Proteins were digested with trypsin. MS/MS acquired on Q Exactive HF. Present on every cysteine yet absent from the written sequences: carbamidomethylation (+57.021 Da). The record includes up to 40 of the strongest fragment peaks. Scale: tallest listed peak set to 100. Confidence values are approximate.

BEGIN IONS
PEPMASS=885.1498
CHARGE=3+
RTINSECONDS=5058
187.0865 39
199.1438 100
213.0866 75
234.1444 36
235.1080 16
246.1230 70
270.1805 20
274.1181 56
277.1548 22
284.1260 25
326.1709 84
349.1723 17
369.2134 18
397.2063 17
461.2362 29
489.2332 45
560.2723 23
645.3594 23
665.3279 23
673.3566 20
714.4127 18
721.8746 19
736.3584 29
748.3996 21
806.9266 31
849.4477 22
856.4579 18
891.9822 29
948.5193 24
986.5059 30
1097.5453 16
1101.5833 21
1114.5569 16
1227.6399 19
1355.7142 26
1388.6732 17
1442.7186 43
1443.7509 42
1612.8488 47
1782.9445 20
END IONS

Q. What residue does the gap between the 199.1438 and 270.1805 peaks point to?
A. Difference 71.0367, in line with alanine (A) (residue mass 71.0371).

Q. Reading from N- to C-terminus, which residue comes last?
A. Lysine, symbol K.

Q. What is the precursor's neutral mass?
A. 2652.428 Da, from (m/z − 1.00728) × 3.

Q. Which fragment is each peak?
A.
- 199.1438: b2
- 326.1709: PDL internal
- 213.0866: PD internal
- 1612.8488: y16
- 489.2332: PDLY internal
- 1442.7186: y14
- 234.1444: y2
- 806.9266: y16 2+
- 986.5059: y9
- 891.9822: y18 2+
- 736.3584: y7
- 1355.7142: y13
- 284.1260: APD internal
- 948.5193: y19 2+
- 665.3279: y6
- 277.1548: LY internal
- 849.4477: y8
- 673.3566: PDLYIA internal
- 270.1805: b3
- 1782.9445: y18
- 721.8746: y14 2+
- 1227.6399: y11
- 856.4579: y17 2+
- 397.2063: APDL internal
- 349.1723: y3
- 1114.5569: y10
- 1097.5453: y10-NH3

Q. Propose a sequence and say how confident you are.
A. VVAPDLYIAVGISGAIQHLAGMKDSK, probability 0.99

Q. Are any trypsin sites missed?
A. The sequence shows 1: after K23.

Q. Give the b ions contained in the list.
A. b2 and b3.